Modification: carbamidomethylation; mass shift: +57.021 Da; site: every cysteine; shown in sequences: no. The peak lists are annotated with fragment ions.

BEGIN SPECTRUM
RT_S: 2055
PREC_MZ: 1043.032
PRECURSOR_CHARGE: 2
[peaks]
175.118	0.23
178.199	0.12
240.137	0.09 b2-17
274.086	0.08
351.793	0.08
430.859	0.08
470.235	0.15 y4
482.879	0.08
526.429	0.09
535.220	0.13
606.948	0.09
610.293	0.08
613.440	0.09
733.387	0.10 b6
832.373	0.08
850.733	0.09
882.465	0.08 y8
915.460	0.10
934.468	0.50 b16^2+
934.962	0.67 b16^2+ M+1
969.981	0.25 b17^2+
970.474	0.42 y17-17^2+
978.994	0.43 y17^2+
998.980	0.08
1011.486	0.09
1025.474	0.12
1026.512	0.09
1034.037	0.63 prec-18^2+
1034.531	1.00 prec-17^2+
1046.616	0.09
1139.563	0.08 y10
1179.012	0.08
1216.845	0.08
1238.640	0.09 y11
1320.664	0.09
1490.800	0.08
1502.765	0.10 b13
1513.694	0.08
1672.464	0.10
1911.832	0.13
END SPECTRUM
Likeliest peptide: KQFSLENVQEGEILHDAK
Estimated probability: 99%
Other possibilities: none in contention
Modified residues: none; Chemical formula: C91H145N25O31; Calculated mass: 2084.0538 Da; Matched intensity: 65%; Bond coverage: 9 of 17; Order not shown by the fragments: Q2-E6, Q9-E10, G11-I13, H15-D16

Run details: Fragmented using HCD. No biological sample was used; the peptides were synthesised.